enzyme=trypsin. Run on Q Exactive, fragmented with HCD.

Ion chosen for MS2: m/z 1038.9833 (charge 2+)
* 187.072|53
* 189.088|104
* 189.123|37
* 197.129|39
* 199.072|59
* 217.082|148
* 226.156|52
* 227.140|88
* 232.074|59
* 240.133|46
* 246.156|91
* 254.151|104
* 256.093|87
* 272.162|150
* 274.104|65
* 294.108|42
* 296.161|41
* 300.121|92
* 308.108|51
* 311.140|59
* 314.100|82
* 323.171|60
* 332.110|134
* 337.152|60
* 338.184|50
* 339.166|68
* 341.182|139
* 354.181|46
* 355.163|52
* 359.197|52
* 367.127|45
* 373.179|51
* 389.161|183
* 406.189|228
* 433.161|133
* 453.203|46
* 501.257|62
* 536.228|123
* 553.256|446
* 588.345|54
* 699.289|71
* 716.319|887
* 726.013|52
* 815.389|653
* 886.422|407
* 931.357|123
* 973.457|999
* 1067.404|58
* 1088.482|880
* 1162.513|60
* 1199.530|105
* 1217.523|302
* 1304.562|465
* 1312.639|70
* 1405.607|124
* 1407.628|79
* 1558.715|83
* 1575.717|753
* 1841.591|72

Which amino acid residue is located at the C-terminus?
That is arginine (R).

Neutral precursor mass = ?
2075.952 Da [(m/z − 1.00728) × 2].

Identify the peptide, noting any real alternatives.
  MQLSSLISEDSAVYFC[Carbamidomethyl]AR (prob. 0.90)

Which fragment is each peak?
189.088 (internal-SE-CO); 199.072 (internal-SE-H2O); 217.082 (internal-SE); 232.074 (internal-C[Carbamidomethyl]A); 246.156 (y2); 256.093 (internal-DSA-H2O); 274.104 (internal-DSA); 308.108 (internal-FC[Carbamidomethyl]); 311.140 (internal-YF); 314.100 (internal-SED-H2O); 332.110 (internal-SED); 389.161 (y3-NH3); 406.189 (y3); 536.228 (y4-NH3); 553.256 (y4); 699.289 (y5-NH3); 716.319 (y5); 815.389 (y6); 886.422 (y7); 973.457 (y8); 1088.482 (y9); 1199.530 (y10-H2O); 1217.523 (y10); 1304.562 (y11)

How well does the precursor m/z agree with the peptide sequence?
The calculated m/z is 1038.9901, so the error is -6.5 ppm.

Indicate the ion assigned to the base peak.
The m/z 973.457 peak is y8, meaning the last 8 residues (SAVYFCAR), charge 1+.